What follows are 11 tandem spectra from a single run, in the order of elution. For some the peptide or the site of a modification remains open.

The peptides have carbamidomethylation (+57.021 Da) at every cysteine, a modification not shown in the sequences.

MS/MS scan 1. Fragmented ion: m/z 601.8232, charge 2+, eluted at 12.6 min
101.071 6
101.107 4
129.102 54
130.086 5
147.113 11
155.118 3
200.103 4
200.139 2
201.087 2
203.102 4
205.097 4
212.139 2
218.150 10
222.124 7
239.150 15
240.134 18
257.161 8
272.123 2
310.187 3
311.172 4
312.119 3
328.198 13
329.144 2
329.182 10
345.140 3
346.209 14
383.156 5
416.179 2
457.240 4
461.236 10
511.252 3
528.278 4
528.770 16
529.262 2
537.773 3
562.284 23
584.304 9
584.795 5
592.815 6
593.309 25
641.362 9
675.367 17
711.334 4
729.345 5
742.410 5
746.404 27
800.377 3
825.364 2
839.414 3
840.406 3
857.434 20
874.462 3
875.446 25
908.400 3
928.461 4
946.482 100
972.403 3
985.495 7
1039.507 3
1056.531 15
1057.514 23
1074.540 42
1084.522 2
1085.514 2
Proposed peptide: QSLESPSGAKAK - 65%
Peak identities:
147.11 y1
218.15 y2
874.46 y9
329.18 b3
729.35 b7
985.50 b10
1056.53 b11
528.77 b11++
129.10 y1-H2O
130.09 y1-NH3
200.14 y2-H2O
641.36 y7-NH3
857.43 y9-NH3
311.17 b3-H2O
711.33 b7-H2O
1039.51 b11-NH3
101.07 a1
592.82 precursor-H2O++
593.31 precursor-NH3++
257.16 int GAK
272.12 int SPS
328.20 int GAKA
329.14 int SPSG
101.11 imm. K

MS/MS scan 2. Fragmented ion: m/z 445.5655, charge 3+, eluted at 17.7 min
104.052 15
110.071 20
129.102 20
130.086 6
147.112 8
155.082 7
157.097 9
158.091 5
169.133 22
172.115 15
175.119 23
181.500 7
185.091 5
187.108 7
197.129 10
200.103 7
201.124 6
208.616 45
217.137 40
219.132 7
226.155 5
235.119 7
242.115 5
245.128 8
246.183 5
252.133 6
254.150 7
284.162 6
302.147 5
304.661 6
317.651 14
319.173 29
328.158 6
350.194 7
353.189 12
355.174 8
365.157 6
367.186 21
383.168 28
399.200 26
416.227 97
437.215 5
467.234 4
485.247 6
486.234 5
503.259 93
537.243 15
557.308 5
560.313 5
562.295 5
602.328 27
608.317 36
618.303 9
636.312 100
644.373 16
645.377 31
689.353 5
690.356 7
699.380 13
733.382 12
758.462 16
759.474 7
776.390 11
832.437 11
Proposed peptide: SGTHPGVPVSPGSR - 99%
Molecular formula: C56H91N19O19
Backbone bonds with an ion: 8 of 13
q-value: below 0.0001
Protein match: MIF4G domain-containing protein (TGME49_254940, S8GIF7)
Order not shown by the fragments: S1-H4, P5-G6, G12-S13
Peak identities:
175.12 y1
319.17 y3
416.23 y4
208.62 y4++
503.26 y5
252.13 y5++
602.33 y6
699.38 y7
350.19 y7++
383.17 b4
537.24 b6
636.31 b7
367.19 b8++
832.44 b9
158.09 y1-NH3
245.13 y2-NH3
302.15 y3-NH3
399.20 y4-NH3
200.10 y4-NH3++
485.25 y5-H2O
486.23 y5-NH3
365.16 b4-H2O
618.30 b7-H2O
355.17 a4
608.32 a7
129.10 int GV-CO
155.08 int PG
157.10 int GV
169.13 int VP-CO
185.09 int SP
187.11 int VS
197.13 int VP
235.12 int HP
242.12 int SPG
254.15 int PGV
284.16 int PVS
110.07 imm. H

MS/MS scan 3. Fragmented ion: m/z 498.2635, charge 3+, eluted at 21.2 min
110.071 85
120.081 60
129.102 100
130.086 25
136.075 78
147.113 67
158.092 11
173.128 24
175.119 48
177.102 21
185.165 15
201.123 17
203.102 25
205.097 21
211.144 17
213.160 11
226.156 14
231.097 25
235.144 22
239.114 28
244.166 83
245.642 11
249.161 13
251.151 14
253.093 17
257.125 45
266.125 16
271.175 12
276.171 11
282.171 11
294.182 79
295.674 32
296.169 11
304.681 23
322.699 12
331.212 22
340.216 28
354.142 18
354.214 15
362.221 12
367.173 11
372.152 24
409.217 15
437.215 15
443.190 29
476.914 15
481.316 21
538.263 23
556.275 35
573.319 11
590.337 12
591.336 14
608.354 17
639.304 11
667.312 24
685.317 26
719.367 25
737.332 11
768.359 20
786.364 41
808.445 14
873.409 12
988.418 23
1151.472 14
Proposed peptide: KIHQTVTELADHT - 99%
Molecular formula: C64H105N19O22
Backbone bonds with an ion: 7 of 12
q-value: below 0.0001
Protein match: Uncharacterized protein (TGME49_227000, S8F125)
Order not shown by the fragments: K1-T5, H12-T13
Peak identities:
257.13 y2
372.15 y3
443.19 y4
556.28 y5
685.32 y6
786.36 y7
608.35 b5
304.68 b5++
354.21 b6++
239.11 y2-H2O
354.14 y3-H2O
538.26 y5-H2O
667.31 y6-H2O
768.36 y7-H2O
362.22 b3-NH3
245.64 b4-NH3++
590.34 b5-H2O
295.67 b5-H2O++
296.17 b5-NH3++
367.17 int HQT
437.22 int LADH
110.07 imm. H

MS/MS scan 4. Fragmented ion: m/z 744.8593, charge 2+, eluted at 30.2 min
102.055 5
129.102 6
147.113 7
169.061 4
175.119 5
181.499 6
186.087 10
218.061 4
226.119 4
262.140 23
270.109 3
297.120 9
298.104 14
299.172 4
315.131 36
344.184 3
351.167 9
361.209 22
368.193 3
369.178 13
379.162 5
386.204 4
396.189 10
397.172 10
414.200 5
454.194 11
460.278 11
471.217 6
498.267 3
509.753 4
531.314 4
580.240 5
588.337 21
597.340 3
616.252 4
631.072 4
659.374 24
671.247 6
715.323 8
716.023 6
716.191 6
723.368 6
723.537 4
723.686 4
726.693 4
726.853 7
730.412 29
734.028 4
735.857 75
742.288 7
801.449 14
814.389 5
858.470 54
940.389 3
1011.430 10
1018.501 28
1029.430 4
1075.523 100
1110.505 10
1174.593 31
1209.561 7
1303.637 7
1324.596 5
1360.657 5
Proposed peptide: QGEVGCGAAAGAVVDK - 99%
Molecular formula: C60H101N19O23S
Backbone bonds with an ion: 15 of 15
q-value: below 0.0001
Protein match: Regulator of chromosome condensation RCC1 (TGME49_213900, A0A125YSM6)
Order not shown by the fragments: none
Peak identities:
147.11 y1
262.14 y2
361.21 y3
460.28 y4
531.31 y5
588.34 y6
659.37 y7
730.41 y8
801.45 y9
858.47 y10
1018.50 y11
509.75 y11++
1075.52 y12
1174.59 y13
1303.64 y14
1360.66 y15
186.09 b2
315.13 b3
414.20 b4
471.22 b5
129.10 y1-H2O
344.18 y3-NH3
169.06 b2-NH3
297.12 b3-H2O
298.10 b3-NH3
396.19 b4-H2O
397.17 b4-NH3
454.19 b5-NH3
671.25 b7-NH3
742.29 b8-NH3
940.39 b11-H2O
1011.43 b12-H2O
1110.51 b13-H2O
1209.56 b14-H2O
1324.60 b15-H2O
386.20 a4
735.86 precursor-H2O++
218.06 int GC
299.17 int AGAV
102.06 imm. E

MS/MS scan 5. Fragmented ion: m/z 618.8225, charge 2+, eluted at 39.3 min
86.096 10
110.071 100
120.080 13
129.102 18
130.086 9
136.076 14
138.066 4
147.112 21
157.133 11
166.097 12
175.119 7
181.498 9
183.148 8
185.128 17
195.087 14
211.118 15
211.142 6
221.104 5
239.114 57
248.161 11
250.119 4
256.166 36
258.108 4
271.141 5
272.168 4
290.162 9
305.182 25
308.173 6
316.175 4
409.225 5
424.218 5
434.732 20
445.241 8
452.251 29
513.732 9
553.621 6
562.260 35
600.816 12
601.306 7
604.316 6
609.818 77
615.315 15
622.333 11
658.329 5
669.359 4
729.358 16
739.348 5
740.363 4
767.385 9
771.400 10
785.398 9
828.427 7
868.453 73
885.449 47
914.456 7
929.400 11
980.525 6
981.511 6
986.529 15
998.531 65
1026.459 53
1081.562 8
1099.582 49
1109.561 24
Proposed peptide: HTIGVNYFGTK - 99%
Molecular formula: C57H85N15O16
Backbone bonds with an ion: 10 of 10
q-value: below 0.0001
Protein match: Carbonyl reductase 1, putative (TGME49_290890, S8F089)
Order not shown by the fragments: none
Peak identities:
147.11 y1
248.16 y2
305.18 y3
452.25 y4
615.32 y5
729.36 y6
828.43 y7
885.45 y8
998.53 y9
1099.58 y10
239.11 b2
622.33 b6
785.40 b7
129.10 y1-H2O
130.09 y1-NH3
980.53 y9-H2O
981.51 y9-NH3
1081.56 y10-H2O
221.10 b2-H2O
604.32 b6-H2O
767.39 b7-H2O
914.46 b8-H2O
211.12 a2
609.82 precursor-H2O++
271.14 int GVN
86.10 imm. L/I
110.07 imm. H
120.08 imm. F
136.08 imm. Y

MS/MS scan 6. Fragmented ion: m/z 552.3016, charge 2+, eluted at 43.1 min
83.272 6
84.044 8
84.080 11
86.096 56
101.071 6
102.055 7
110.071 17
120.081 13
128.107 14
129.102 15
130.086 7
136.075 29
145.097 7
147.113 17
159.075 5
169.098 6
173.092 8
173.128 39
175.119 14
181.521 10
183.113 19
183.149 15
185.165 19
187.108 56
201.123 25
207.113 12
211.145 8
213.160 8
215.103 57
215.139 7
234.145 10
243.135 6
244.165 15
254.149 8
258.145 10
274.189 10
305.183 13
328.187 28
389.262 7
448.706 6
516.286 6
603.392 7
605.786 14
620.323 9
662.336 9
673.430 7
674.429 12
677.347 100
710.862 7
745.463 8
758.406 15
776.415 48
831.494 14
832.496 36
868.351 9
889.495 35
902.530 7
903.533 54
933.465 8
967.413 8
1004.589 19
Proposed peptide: DVLVGTDVASK - 99%
Molecular formula: C47H82N12O18
Backbone bonds with an ion: 7 of 10
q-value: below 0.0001
Protein match: RNA helicase (TGME49_210360, A0A125YWJ2)
Order not shown by the fragments: D1-V2, T6-V8
Peak identities:
147.11 y1
234.15 y2
305.18 y3
620.32 y6
677.35 y7
776.42 y8
889.50 y9
215.10 b2
328.19 b3
129.10 y1-H2O
130.09 y1-NH3
758.41 y8-H2O
187.11 a2
159.08 int GT
185.17 int VL-CO
213.16 int VL
258.15 int VGT
84.08 imm. K-NH3
86.10 imm. L/I

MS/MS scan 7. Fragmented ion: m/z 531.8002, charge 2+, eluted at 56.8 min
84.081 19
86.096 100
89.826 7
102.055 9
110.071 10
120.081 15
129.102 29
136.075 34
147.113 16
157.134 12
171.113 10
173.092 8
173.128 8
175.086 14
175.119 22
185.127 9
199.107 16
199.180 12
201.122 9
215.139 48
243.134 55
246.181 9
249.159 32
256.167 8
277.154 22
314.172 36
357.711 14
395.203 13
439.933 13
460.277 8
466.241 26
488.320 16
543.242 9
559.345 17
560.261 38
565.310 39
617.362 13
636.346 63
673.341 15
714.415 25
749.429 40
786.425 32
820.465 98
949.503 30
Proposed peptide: LEALAVAGYR - 99%
Molecular formula: C48H79N13O14
Backbone bonds with an ion: 8 of 9
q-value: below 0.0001
Protein match: Protoheme ferro-lyase, putative (TGME49_258650, S8GLF8)
Order not shown by the fragments: G8-Y9
Peak identities:
175.12 y1
395.20 y3
466.24 y4
565.31 y5
636.35 y6
749.43 y7
820.47 y8
949.50 y9
243.13 b2
314.17 b3
215.14 a2
157.13 int AL-CO
171.11 int AV
185.13 int AL
256.17 int ALA
86.10 imm. L/I
102.06 imm. E
136.08 imm. Y

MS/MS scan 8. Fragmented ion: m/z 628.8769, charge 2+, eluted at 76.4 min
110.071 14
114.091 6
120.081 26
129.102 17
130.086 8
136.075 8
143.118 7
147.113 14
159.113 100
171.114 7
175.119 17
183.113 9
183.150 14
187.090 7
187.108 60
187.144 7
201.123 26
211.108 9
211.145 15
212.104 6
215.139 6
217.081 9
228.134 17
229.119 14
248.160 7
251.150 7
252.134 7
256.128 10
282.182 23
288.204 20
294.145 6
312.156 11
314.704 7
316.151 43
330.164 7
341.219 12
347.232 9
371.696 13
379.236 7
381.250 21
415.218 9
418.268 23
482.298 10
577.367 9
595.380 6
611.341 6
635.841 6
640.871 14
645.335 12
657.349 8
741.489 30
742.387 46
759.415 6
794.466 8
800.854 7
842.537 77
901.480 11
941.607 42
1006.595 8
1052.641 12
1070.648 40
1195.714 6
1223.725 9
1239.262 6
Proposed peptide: SVEVTLPIAVTK - 99%
Molecular formula: C57H101N13O18
Backbone bonds with an ion: 9 of 11
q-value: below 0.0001
Protein match: Adaptin c-terminal domain-containing protein (TGME49_272600, S8F1V8)
Order not shown by the fragments: S1-V2, P7-I8
Peak identities:
147.11 y1
248.16 y2
347.23 y3
418.27 y4
314.70 y6++
741.49 y7
842.54 y8
941.61 y9
1070.65 y10
187.11 b2
316.15 b3
415.22 b4
129.10 y1-H2O
130.09 y1-NH3
1052.64 y10-H2O
611.34 b6-H2O
159.11 a2
143.12 int AV-CO
171.11 int AV
183.11 int VT-H2O
183.15 int LP-CO
187.14 int TL-CO
201.12 int VT
211.11 int VE-H2O
211.15 int LP
215.14 int TL
229.12 int VE
282.18 int PIA
312.16 int EVT-H2O
330.16 int EVT
381.25 int PIAV
482.30 int PIAVT

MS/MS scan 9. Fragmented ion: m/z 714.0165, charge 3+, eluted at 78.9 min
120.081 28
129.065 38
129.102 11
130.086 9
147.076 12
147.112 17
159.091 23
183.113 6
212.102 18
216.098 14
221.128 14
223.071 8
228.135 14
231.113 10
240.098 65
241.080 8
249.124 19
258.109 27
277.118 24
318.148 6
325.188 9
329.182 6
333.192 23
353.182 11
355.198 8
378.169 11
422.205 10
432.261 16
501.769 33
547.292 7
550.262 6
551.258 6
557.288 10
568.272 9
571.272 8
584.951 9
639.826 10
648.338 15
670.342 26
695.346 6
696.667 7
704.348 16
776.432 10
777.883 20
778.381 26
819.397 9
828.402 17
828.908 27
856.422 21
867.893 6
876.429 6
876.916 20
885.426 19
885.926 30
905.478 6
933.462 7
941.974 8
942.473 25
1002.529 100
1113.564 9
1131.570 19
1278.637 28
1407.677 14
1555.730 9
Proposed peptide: EQLNTFEFEPEKTDVWK - 99%
Molecular formula: C98H142N22O32
Backbone bonds with an ion: 15 of 16
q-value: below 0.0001
Protein match: ATP synthase subunit gamma, mitochondrial (TGME49_231910, A0A125YUH1)
Order not shown by the fragments: E1-Q2
Peak identities:
147.11 y1
333.19 y2
432.26 y3
547.29 y4
648.34 y5
776.43 y6
905.48 y7
1002.53 y8
501.77 y8++
1131.57 y9
1278.64 y10
639.83 y10++
1407.68 y11
704.35 y11++
777.88 y12++
828.40 y13++
885.43 y14++
941.97 y15++
258.11 b2
129.10 y1-H2O
130.09 y1-NH3
1113.56 y9-H2O
557.29 y9-H2O++
695.35 y11-H2O++
819.40 y13-H2O++
876.43 y14-H2O++
876.92 y14-NH3++
933.46 y15-NH3++
240.10 b2-H2O
241.08 b2-NH3
353.18 b3-H2O
568.27 b5-H2O
216.10 int NT
221.13 int TF-CO
228.14 int LN
231.11 int TF-H2O
249.12 int TF
277.12 int FE
329.18 int LNT
355.20 int PEK
378.17 int TFE
571.27 int PEKTD
670.34 int PEKTDV
120.08 imm. F
159.09 imm. W
778.38 y12++ iso1
828.91 y13++ iso1
885.93 y14++ iso1

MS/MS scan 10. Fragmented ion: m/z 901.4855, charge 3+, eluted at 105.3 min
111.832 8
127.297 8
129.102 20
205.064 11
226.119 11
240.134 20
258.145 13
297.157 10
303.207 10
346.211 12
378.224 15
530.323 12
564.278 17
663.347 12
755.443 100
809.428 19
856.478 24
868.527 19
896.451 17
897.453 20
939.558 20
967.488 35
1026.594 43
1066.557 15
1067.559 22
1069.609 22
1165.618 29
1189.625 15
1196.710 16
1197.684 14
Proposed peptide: EKPTFGDTSLLLGM[Oxidation]GLSALPQALAQK - 90%
Molecular formula: C120H200N30O38S
Backbone bonds with an ion: 9 of 25
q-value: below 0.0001
Protein match: Formin FRM1 (FRM1, S8F5G6)
Order not shown by the fragments: E1-K2, P3-L11, L12-M14, G15-L16, P20-Q21, A22-L23, A24-K26
Peak identities:
346.21 y3
530.32 y5
755.44 y7
378.22 y7++
868.53 y8
939.56 y9
1026.59 y10
1196.71 y12
258.15 b2
1189.63 b11
129.10 y1-H2O
1165.62 y23-H2O++
240.13 b2-H2O
205.06 int GM[Oxidation]
226.12 int PQ
297.16 int PQA
Likely interfering peptide: VTGLTGDVLPPQTASVVVASSEFSLAR, 3+, precursor 901.15. Ions: b9 856.48, y8 896.45, y9 967.49, y10 1066.56

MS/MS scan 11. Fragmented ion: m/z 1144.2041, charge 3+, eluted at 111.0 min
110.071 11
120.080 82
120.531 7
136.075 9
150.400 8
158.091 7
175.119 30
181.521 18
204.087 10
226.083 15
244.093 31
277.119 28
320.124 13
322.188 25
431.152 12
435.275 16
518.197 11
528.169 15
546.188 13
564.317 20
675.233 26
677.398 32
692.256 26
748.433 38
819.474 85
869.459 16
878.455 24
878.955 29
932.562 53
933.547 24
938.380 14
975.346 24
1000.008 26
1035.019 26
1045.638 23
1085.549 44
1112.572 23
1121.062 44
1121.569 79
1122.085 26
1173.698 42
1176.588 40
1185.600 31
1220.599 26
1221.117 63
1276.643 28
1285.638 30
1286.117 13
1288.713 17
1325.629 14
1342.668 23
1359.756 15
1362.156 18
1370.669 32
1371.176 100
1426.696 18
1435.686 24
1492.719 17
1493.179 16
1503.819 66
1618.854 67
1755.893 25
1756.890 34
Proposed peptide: GDFENEGNEAQATANQHNGSADQLLAAIEIFR - 90%
Molecular formula: C144H220N44O54
Backbone bonds with an ion: 15 of 31
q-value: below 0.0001
Protein match: Rhoptry neck protein 2 (RON2, B6KV60)
Order not shown by the fragments: G1-F3, E4-E6, G7-N18, G19-S20
Peak identities:
175.12 y1
322.19 y2
435.28 y3
564.32 y4
677.40 y5
748.43 y6
819.47 y7
932.56 y8
1045.64 y9
1173.70 y10
1288.71 y11
1359.76 y12
1503.82 y14
320.12 b3
692.26 b6
158.09 y1-NH3
869.46 y16-NH3++
431.15 b4-H2O
546.19 b5-NH3
675.23 b6-NH3
975.35 b9-NH3
110.07 imm. H
120.08 imm. F

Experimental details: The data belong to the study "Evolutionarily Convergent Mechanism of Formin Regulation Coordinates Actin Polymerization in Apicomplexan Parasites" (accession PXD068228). In terms of species, the sample is from Toxoplasma gondii ME49. Experimental condition: strain: ME49; extract: in-gel tryptic digest. Proteins were cut into peptides with trypsin. Instrument of acquisition: Orbitrap Eclipse.